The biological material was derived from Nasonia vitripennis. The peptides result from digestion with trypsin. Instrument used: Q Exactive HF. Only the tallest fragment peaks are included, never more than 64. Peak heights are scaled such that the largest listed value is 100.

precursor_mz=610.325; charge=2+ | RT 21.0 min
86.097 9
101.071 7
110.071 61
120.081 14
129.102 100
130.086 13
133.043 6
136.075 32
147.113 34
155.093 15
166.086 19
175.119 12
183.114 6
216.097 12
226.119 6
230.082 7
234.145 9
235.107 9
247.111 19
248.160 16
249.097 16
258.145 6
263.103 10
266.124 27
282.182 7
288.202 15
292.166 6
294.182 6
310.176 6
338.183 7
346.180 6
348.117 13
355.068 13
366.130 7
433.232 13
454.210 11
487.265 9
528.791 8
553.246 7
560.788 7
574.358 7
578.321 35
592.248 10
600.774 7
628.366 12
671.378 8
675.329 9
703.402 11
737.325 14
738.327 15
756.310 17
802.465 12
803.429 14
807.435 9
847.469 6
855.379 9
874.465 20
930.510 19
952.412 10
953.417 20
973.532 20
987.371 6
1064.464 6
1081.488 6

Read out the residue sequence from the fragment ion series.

Precursor: m/z 610.325; charge: 2+; neutral mass: 1218.635 Da.

y series read C-terminus first; origin at water plus a proton (19.018):
y1 175.119: +156.101 = R
y2 288.202: +113.083 = L/I
y? 675.329: +387.127 = a stretch that the mass alone does not identify
y? 803.429: +128.100 = K
y? 874.465: +71.036 = A
y? 973.532: +99.067 = V
Final y -> MH+: 246.11 = a gap that fits M(+15.99) + V (order open)

Starting from a proton (1.007), the b series reads from the N-terminus:
b2 247.111: +246.104 = a gap that fits M(+15.99) + V (order open)
b3 346.180: +99.069 = V

These singly charged ions give only part of the sequence: (246.104 Da)VAK(387.127 Da)LR. Mass does not tell L from I, so L stands for either.

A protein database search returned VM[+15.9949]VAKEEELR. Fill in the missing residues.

246.104 = VM[+15.9949] (calculated 246.104)
387.127 = EEE (calculated 387.128)
Its calculated mass is 1218.628 Da, and the precursor gives 1218.635.

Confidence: 0.90
Ions assigned:
m/z 86.097: immonium L/I
m/z 175.119: y(1)
m/z 183.114: b(2)-CH4SO
m/z 247.111: b(2)
m/z 282.182: b(3)-CH4SO
m/z 288.202: y(2)
m/z 346.180: b(3)
m/z 487.265: y(8)++
m/z 528.791: y(9)-CH4SO++
m/z 560.788: y(9)++
m/z 578.321: precursor-CH4SO++
m/z 675.329: y(5)
m/z 803.429: y(6)
m/z 874.465: y(7)
m/z 973.532: y(8)